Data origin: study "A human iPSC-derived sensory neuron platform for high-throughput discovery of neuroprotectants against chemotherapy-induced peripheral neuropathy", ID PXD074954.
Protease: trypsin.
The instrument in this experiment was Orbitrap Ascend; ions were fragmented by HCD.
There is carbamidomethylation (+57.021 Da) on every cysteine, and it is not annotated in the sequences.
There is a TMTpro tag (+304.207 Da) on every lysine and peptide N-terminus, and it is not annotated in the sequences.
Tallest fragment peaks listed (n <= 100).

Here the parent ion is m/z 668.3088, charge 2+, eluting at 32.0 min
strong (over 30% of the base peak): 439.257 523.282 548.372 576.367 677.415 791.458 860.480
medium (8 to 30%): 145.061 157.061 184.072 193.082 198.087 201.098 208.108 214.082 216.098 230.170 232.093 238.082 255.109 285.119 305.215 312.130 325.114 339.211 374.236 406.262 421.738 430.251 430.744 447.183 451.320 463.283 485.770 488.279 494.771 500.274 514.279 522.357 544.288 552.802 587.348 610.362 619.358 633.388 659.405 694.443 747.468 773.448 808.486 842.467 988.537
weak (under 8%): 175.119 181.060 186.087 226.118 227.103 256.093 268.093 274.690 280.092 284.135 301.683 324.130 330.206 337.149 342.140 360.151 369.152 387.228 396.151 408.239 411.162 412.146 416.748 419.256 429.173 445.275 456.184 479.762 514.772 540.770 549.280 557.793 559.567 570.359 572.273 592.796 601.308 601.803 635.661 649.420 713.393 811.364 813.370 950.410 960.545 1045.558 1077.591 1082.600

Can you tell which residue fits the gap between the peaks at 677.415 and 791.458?
Delta = 114.043; match: asparagine (N) (residue mass 114.043).

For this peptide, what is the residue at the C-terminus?
S = serine.

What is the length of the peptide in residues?
Length: 10 residues.

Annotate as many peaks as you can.
* 193.082 = y2 +SS
* 406.262 = b1 +T
* 463.283 = b2 +G
* 576.367 = b3 +L
* 677.415 = b4 +T
* 791.458 = b5 +N
* 232.093 = y3-H2O
* 360.151 = y4-H2O
* 447.183 = y5-H3PO4
* 445.275 = b2-H2O
* 659.405 = b4-H2O
* 773.448 = b5-H2O
* 860.480 = b6-H3PO4
* 988.537 = b7-H3PO4
* 1045.558 = b8-H3PO4
* 548.372 = a3
* 649.420 = a4
* 145.061 = int. GS
* 186.087 = int. QG
* 198.087 = int. TN-H2O
* 216.098 = int. TN
* 305.215 = cleaved tag

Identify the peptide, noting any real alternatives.
TGLTNS[Phospho]QGSS - 99%

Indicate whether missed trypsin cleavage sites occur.
None.